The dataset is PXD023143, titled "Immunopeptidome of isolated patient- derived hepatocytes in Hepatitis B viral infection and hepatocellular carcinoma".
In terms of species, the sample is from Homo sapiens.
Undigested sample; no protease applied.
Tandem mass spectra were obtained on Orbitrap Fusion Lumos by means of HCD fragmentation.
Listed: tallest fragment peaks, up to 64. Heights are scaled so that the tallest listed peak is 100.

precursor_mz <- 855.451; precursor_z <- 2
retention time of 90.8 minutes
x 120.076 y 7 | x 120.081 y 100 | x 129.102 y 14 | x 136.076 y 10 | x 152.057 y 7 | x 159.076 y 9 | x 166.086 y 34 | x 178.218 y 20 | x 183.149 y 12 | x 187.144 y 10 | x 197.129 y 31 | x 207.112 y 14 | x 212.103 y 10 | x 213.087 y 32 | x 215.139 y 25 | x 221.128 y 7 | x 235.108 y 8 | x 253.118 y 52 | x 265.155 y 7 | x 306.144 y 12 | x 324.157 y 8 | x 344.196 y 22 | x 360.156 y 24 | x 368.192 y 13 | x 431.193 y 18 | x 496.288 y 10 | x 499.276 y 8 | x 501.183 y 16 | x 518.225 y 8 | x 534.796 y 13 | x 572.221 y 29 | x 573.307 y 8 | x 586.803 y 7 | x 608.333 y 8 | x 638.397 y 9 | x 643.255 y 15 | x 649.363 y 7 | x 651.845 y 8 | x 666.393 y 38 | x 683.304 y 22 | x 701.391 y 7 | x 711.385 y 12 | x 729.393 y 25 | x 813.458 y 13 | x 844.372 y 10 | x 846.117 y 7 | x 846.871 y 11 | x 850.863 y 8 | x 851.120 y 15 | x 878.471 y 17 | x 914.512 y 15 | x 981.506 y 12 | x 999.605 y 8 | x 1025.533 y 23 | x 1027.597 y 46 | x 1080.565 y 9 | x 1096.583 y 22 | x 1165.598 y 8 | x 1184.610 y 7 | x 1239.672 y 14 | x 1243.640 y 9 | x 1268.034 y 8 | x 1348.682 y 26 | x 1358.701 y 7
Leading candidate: LTFPNGVKGLPDFASF
Est. probability: 99%
Theoretical neutral mass: 1708.8825 Da
Measured neutral mass: 1708.887 Da
Peak annotations: {"120.08": "immonium F", "159.08": "AS internal", "166.09": "y(1)", "187.14": "a(2)", "197.13": "b(2)-H2O", "212.10": "PN internal", "213.09": "PD internal", "215.14": "b(2)", "235.11": "y(2)-H2O", "253.12": "y(2)", "306.14": "y(3)-H2O", "324.16": "y(3)", "344.20": "b(3)-H2O", "360.16": "PDF internal", "368.19": "PNGV internal", "431.19": "PDFA internal", "496.29": "PNGVK internal", "518.23": "PDFAS internal", "573.31": "b(5)", "683.30": "y(6)", "711.39": "b(7)-H2O", "729.39": "b(7)", "914.51": "b(9)", "981.51": "y(9)", "999.61": "a(10)", "1027.60": "b(10)", "1080.57": "y(10)", "1239.67": "b(12)", "1348.68": "y(13)"}